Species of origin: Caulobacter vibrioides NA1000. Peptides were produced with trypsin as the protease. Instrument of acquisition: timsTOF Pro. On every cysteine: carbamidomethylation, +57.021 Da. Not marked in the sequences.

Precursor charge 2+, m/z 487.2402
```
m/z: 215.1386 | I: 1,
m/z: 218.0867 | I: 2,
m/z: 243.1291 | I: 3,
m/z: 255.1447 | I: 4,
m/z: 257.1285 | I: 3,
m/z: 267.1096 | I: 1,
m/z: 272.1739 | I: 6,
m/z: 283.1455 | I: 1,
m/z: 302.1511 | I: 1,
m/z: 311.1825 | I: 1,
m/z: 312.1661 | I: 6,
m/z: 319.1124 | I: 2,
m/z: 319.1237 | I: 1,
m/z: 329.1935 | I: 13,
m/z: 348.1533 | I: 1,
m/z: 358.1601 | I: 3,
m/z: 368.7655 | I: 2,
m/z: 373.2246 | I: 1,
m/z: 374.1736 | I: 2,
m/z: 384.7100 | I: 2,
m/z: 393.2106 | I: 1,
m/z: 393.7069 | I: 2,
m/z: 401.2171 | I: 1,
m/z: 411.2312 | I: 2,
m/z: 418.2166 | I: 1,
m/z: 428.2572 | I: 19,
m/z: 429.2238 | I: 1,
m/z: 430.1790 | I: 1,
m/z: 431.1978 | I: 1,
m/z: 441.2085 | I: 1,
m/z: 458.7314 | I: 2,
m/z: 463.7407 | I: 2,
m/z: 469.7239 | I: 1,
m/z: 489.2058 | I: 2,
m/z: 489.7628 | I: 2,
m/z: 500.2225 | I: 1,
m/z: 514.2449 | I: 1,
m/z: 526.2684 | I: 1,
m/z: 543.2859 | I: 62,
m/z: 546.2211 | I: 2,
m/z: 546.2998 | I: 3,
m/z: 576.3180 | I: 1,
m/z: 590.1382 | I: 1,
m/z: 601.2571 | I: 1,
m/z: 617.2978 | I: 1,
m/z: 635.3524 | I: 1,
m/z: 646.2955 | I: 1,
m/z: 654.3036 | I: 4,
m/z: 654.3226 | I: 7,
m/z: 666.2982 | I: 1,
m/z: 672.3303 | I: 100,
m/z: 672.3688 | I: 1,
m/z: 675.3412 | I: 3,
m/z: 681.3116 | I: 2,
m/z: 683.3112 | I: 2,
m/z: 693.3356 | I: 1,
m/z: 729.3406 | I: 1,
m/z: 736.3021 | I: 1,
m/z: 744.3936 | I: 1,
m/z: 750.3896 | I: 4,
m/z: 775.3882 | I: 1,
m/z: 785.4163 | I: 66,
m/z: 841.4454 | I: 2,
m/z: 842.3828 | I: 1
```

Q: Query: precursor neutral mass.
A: 972.466 Da, obtained as 2 × (m/z − 1.00728).

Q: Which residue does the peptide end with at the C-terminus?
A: R = arginine.

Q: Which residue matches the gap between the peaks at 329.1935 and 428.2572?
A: The separation is 99.0637, consistent with valine (V) at residue mass 99.0684.

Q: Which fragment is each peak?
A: y6 672.3303 | y7 785.4163 | y5 543.2859 | y4 428.2572 | y3 329.1935 | y6-18 654.3226 | y3-17 312.1661 | y2 272.1739 | y2-17 255.1447 | int(LED) 358.1601 | b5 546.2211 | y4-17 411.2312 | y8(2+) 458.7314 | int(MLE) 374.1736 | b4 431.1978 | b3 302.1511 | y3-18 311.1825 | y5-17 526.2684 | y7(2+) 393.2106

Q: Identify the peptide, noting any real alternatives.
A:
#1 GMLEDVGPR [99%]

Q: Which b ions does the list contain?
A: b3, b4 and b5.

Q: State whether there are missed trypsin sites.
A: The peptide contains none.

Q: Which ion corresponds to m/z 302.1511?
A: m/z: 302.1511 | Ion: b3 | Description: the first 3 residues (GML), charge 1+

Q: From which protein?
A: Competence/damage-inducible protein CinA (CCNA_02756, A0A0H3CBF9), residues 154 to 162.